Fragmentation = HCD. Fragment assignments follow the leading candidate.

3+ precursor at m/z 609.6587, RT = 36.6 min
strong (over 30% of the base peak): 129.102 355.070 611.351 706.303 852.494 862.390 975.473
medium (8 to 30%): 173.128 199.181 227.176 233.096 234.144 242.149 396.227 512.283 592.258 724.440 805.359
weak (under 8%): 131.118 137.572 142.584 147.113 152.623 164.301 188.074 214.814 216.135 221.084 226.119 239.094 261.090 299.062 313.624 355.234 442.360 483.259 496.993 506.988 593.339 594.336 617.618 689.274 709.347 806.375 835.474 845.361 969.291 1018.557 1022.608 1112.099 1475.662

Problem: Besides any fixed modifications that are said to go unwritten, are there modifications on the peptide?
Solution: Negative.

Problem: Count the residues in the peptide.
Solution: The peptide has 17 residues.

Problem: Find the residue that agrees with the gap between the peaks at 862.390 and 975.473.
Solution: Difference 113.083, in line with leucine or isoleucine (L/I) (residue mass 113.084).

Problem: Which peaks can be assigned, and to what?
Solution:
129.10  y(1)-H2O+
147.11  y(1)+
216.14  b(2)+
226.12  int. PQ
234.14  y(2)+
242.15  int. LQ
355.23  int. LQL
396.23  int. PQAV
512.28  b(5)+
592.26  y(5)+
593.34  b(6)-H2O+
611.35  b(6)+
689.27  y(6)-NH3+
706.30  y(6)+
724.44  b(7)+
835.47  b(8)-NH3+
845.36  y(8)-NH3+
852.49  b(8)+
862.39  y(8)+
975.47  y(9)+
1022.61  b(10)+

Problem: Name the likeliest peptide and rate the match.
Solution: KSPQAVLQLGVNNEDSK
Certainty: 99%

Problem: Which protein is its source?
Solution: COMM domain-containing protein 10 (COMMD10, Q9Y6G5), residues 154 to 170.